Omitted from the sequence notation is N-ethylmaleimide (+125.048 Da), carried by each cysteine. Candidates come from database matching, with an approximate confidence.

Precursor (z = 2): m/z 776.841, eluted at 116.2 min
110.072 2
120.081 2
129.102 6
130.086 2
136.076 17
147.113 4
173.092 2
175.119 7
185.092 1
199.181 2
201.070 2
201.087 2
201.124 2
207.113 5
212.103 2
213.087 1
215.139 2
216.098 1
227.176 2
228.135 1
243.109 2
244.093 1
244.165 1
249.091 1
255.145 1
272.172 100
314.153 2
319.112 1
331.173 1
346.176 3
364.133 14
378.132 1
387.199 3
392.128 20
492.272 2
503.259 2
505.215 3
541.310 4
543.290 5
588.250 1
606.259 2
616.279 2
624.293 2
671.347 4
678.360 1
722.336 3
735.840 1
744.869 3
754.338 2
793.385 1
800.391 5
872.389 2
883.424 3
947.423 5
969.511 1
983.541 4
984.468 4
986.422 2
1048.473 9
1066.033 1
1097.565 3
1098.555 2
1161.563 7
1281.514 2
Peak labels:
m/z 136.076: imm(Y)
m/z 175.119: y1
m/z 185.092: internal DP-28
m/z 213.087: internal DP
m/z 215.139: internal LT
m/z 249.091: internal TM[+15.9949]
m/z 255.145: y2-17
m/z 272.172: y2
m/z 364.133: a2
m/z 378.132: internal TM[+15.9949]E
m/z 387.199: y3
m/z 392.128: b2
m/z 505.215: b3
m/z 543.290: y5
m/z 588.250: b4-18
m/z 606.259: b4
m/z 671.347: y6
m/z 800.391: y7
m/z 883.424: y8-64
m/z 947.423: y8
m/z 1048.473: y9
m/z 1097.565: y10-64
m/z 1161.563: y10
m/z 1281.514: b10
Possible peptides:
1. YCLTM[+15.9949]EQGVDPR | 99%
Modifications: oxidation on M5; Explained intensity: 71%; Bonds covered: 9 of 11; Order taken from the database: Y1-C2, G8-V9

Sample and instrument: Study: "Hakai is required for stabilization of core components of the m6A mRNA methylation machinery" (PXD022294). The analysed material came from Drosophila melanogaster. Enzymatic digestion was performed using trypsin. Recorded with HCD fragmentation (instrument: Q Exactive Plus).